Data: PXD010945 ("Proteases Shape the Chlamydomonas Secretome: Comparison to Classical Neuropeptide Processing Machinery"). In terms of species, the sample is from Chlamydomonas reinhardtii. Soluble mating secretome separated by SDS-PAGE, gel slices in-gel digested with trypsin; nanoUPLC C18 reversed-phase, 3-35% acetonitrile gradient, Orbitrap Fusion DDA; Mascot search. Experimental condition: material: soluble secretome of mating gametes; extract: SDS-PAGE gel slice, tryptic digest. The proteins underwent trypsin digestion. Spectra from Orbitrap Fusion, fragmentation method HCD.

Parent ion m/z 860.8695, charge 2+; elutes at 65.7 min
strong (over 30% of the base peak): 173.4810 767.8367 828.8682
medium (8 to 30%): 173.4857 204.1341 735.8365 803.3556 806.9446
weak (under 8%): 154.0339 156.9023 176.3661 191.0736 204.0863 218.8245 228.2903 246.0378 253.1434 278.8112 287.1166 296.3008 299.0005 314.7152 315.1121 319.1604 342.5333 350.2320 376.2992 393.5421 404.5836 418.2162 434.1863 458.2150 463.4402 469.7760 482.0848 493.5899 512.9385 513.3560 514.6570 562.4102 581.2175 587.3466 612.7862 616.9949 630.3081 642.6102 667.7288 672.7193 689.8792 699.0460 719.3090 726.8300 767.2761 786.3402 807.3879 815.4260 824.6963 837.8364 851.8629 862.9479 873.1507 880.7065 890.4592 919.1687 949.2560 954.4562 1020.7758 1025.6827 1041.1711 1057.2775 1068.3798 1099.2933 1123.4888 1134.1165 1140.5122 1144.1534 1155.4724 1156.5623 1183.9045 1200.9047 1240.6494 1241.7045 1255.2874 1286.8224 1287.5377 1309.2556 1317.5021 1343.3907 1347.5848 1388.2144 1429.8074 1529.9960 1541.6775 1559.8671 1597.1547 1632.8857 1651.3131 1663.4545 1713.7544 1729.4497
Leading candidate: DAPGC[Carbamidomethyl]HEFLLM[Oxidation]DDGK
Estimated confidence: confident
Modified residues: carbamidomethylation on C5 and oxidation on M11; Formula: C72H109N19O26S2; Calculated monoisotopic mass: 1719.7233 Da; Bonds covered: 9 of 14; Neutral mass: 1719.724 Da
Assigned peaks: 204.1341 y2 | 319.1604 y3 | 434.1863 y4 | 581.2175 y5 | 807.3879 y7 | 954.4562 y8 | 719.3090 y12^2 | 767.8367 y13^2 | 803.3556 y14^2 | 767.2761 b7 | 1140.5122 b10 | 1287.5377 b11 | 630.3081 y6-64 | 890.4592 y8-64 | 1156.5623 y10-64 | 735.8365 y13-64^2 | 828.8682 parent-64^2 | 851.8629 parent-18^2 | 315.1121 internal PGC[Carbamidomethyl]